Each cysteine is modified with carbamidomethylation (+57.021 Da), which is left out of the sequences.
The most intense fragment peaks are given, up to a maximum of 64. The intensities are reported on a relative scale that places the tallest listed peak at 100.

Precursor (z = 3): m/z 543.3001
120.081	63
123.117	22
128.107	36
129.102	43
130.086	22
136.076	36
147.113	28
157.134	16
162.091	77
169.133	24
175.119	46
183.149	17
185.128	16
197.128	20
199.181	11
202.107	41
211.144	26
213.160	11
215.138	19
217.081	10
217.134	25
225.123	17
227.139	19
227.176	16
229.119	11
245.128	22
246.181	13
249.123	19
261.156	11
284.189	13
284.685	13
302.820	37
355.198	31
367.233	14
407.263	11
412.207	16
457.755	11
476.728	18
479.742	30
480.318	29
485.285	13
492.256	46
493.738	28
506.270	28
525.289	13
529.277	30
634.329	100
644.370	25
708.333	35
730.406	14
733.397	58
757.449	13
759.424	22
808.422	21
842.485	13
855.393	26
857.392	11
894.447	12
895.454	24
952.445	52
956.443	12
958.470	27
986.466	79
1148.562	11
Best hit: VGLPLPVPFSEPGYR, confident, 98%
Calculated mass: 1626.8770 Da
Precursor error: +0.9 ppm
Matched intensity: 26%
Backbone bonds with an ion: 7 of 14
Organism: Mus musculus
Labelled peaks: 120.081: immonium F | 952.445: y8 | 175.119: y1 | 492.256: y4 | 129.102: a2 | 136.076: immonium Y | 708.333: y6 | 480.318: b5 | 855.393: y7 | 476.728: y8^2 | 367.233: b4 | 1148.562: y10 | 407.263: internal-PLPV

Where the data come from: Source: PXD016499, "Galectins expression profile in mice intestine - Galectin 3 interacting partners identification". The sample material stems from Mus musculus. Experimental condition: strain: C57BL/6; material: jejunum enterocytes. Peptides were produced with trypsin as the protease. Peptide fragmentation: HCD.